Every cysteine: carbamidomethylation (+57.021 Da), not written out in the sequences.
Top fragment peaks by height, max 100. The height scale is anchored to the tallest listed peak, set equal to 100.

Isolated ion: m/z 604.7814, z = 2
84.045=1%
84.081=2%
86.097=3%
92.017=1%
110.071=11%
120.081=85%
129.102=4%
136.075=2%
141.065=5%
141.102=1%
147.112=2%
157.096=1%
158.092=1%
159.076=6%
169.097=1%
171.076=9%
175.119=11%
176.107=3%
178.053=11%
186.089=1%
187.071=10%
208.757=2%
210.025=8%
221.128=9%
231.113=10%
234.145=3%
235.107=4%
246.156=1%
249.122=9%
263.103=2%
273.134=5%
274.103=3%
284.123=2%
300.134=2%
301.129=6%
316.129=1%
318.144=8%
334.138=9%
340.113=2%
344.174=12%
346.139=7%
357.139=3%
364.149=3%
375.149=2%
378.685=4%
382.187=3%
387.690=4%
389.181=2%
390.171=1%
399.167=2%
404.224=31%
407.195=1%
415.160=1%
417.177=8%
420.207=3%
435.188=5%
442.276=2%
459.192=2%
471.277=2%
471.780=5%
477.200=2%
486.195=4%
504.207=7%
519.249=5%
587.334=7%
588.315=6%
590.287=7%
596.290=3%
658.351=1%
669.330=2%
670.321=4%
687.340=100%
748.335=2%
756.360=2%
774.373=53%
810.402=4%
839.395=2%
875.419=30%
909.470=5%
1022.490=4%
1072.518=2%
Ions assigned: y1 at 175.119 | y2 at 246.156 | y4 at 404.224 | y5 at 519.249 | y6 at 590.287 | y7 at 687.340 | y7^2+ at 344.174 | y8 at 774.373 | y8^2+ at 387.690 | y9 at 875.419 | y10 at 1022.490 | b2 at 187.071 | b3 at 334.138 | b4 at 435.188 | y1-17 at 158.092 | y7-18 at 669.330 | y8-18 at 756.360 | y8-18^2+ at 378.685 | b3-18 at 316.129 | b4-18 at 417.177 | b5-18 at 504.207 | a2 at 159.076 | a4 at 407.195 | internal PA-28 at 141.102 | internal PA at 169.097 | internal FT-28 at 221.128 | internal FT-18 at 231.113 | internal DF-28 at 235.107 | internal FT at 249.122 | internal DF at 263.103 | internal DGT at 274.103 | internal PAD at 284.123 | internal DFT-18 at 346.139 | internal DFT at 364.149 | imm. F at 120.081
Suggested sequence: ADFTSPADGTAR
Confidence in the match: 99%
Not ruled out: none
Modified residues: none
Molecular formula: C50H77N15O20
Monoisotopic mass: 1207.5469 Da
Backbone bonds with an ion: 9 of 11
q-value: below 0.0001
From protein: Probable cytosol aminopeptidase (pepA, A0A9R0U7J2)
Neutral mass: 1207.548 Da

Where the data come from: This sample is of Amycolatopsis mediterranei S699 origin. Sample conditions: material: cells. Protease: trypsin. Acquired on Q Exactive.